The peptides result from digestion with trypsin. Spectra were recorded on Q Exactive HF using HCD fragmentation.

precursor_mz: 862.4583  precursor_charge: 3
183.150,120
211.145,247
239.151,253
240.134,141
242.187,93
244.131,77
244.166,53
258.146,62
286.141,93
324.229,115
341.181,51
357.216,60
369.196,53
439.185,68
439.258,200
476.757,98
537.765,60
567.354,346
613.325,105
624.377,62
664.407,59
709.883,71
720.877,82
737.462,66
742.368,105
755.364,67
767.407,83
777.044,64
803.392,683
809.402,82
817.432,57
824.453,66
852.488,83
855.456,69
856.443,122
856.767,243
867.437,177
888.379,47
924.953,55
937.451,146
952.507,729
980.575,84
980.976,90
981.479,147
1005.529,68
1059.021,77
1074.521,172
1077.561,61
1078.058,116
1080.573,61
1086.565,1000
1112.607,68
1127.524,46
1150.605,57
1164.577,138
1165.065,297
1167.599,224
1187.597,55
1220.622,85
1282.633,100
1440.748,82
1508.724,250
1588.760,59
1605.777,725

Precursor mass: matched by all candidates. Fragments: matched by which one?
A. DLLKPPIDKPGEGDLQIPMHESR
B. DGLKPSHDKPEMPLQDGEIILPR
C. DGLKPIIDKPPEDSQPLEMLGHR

DGLKPIIDKPPEDSQPLEMLGHR (C). Totals of matched b and y ions: 3 for A, 3 for B and 23 for C.

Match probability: 99%
Labelled peaks: 1086.57 (y_19^2) | 952.51 (y_8) | 1605.78 (y_14) | 803.39 (y_14^2) | 567.35 (int(PIIDK)) | 1508.72 (y_13) | 211.15 (int(PI)) | 1167.60 (y_10) | 439.26 (int(PIID)) | 867.44 (y_15^2) | 856.44 (precursor-18^3) | 183.15 (int(PI-28)) | 1078.06 (y_19-17^2) | 324.23 (int(PII)) | 613.33 (y_5) | 742.37 (y_6) | 1282.63 (y_11) | 476.76 (y_8^2) | 286.14 (b_3) | 242.19 (int(LK)) | 980.58 (b_9) | 767.41 (y_20^3) | 852.49 (b_8) | 244.13 (int(DK)) | 709.88 (b_13^2) | 855.46 (y_7) | 439.19 (int(PPED)) | 737.46 (b_7) | 258.15 (a_3) | 624.38 (b_6) | 1077.56 (y_19-18^2) | 1080.57 (y_9) | 357.22 (int(IDK)) | 1588.76 (y_14-17) | 664.41 (int(PIIDKP)) | 817.43 (b_15^2) | 1150.61 (y_20^2) | 924.95 (y_16^2) | 369.20 (y_3) | 341.18 (int(DKP))